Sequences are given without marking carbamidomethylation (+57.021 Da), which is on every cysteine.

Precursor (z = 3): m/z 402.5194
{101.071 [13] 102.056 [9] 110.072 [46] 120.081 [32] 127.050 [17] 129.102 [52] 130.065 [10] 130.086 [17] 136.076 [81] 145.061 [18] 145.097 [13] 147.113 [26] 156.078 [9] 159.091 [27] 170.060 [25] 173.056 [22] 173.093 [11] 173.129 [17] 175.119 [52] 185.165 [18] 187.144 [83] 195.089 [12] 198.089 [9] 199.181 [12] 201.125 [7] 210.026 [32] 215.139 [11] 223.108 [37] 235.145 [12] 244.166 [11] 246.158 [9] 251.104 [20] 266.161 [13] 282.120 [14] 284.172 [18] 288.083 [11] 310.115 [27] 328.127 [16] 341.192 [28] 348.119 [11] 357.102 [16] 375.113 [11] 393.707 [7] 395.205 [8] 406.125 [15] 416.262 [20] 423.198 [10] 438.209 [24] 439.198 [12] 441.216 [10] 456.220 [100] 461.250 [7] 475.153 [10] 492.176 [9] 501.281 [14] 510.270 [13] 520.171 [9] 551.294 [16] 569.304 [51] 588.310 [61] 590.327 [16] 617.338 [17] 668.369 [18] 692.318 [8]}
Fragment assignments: y1 at 147.113, y2 at 284.172, y3 at 341.192, y4 at 456.220, y5 at 569.304, y6 at 668.369, b2 at 173.056, b3 at 288.083, b4 at 375.113, y1-H2O at 129.102, y1-NH3 at 130.086, y2-H2O at 266.161, y4-H2O at 438.209, y4-NH3 at 439.198, b4-H2O at 357.102, b5-H2O at 520.171, a2 at 145.061, internal-N[Deamidated]GH at 310.115, internal-IN[Deamidated]GH at 423.198, imm H at 110.072, imm Y at 136.076
Candidate: DGDSYVIN[Deamidated]GHK [near certain, 99%]
PTMs: deamidation on N8
Formula: C51H76N14O20
Monoisotopic mass: 1204.5360 Da
Bond coverage: 9 of 10
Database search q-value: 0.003
Observed mass: 1204.536 Da

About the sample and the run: The sample is from Dreissena rostriformis bugensis. Recorded for this sample: material: digestive gland. Proteins were subjected to digestion with trypsin. The instrument was Q Exactive HF-X.